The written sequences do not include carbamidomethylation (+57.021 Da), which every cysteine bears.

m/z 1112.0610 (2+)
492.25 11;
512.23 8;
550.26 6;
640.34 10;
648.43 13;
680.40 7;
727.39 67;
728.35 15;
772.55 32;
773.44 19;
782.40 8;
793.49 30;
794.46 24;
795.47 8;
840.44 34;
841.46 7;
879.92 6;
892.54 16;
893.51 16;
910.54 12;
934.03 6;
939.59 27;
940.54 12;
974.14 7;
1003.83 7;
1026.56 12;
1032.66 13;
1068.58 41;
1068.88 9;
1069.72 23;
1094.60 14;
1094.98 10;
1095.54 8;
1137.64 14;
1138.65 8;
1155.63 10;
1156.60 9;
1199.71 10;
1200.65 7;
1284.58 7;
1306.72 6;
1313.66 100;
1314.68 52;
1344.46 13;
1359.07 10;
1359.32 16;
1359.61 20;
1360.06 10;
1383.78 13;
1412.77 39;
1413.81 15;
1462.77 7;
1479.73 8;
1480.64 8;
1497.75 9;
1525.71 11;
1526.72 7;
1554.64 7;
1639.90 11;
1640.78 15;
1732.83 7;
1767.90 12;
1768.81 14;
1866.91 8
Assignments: 512.23 is y(4)+ | 640.34 is y(5)+ +Q | 727.39 is y(6)+ +S | 840.44 is y(7)+ +L | 939.59 is y(8)+ +V | 1068.58 is y(9)+ +E | 1199.71 is y(10)+ +M | 1313.66 is y(11)+ +N | 1412.77 is y(12)+ +V | 1525.71 is y(13)+ +L | 1639.90 is y(14)+ +N | 1767.90 is y(15)+ +Q | 1866.91 is y(16)+ +V | 934.03 is y(16)++ | 910.54 is b(8)+ | 1155.63 is b(10)+ +NM | 1284.58 is b(11)+ +E | 1383.78 is b(12)+ +V | 648.43 is y(11)-H2O++ | 680.40 is b(6)-H2O+ | 793.49 is b(7)-H2O+ | 892.54 is b(8)-H2O+ | 893.51 is b(8)-NH3+ | 1137.64 is b(10)-H2O+ | 1479.73 is b(13)-NH3+ | 728.35 is y(6)+ isotope | 841.46 is y(7)+ isotope | 940.54 is y(8)+ isotope | 1200.65 is y(10)+ isotope | 1314.68 is y(11)+ isotope | 1413.81 is y(12)+ isotope | 1480.64 is b(13)-NH3+ isotope | 1526.72 is y(13)+ isotope | 1768.81 is y(15)+ isotope
Peptide call: EQVVQNLVNMEVLSQYAMK (near certain)
Modified residues: none | Molecular formula: C96H159N25O31S2 | Error: -0.0 ppm | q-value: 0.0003 | Protein: peptidylprolyl isomerase (BAE30_05410, A0A1E7YXN6) | Position in protein: 55-73 | Protein's organism: Acidithiobacillus caldus | Order not shown by the fragments: E1-V3, Y16-K19

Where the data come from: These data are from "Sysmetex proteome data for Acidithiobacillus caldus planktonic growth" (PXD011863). This sample is of Acidithiobacillus caldus origin. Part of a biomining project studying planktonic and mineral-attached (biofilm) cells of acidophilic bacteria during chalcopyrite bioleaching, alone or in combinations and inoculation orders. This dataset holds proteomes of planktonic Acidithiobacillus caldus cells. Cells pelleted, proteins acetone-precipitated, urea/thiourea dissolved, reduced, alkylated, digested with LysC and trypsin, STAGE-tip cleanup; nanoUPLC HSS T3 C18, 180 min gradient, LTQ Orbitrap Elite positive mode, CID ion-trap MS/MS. Sample conditions: material: planktonic cells. Protease for the digest: trypsin. The experiment used LTQ Orbitrap Elite as its mass spectrometer. Low-resolution MS/MS; allow 0.5 m/z on fragment masses.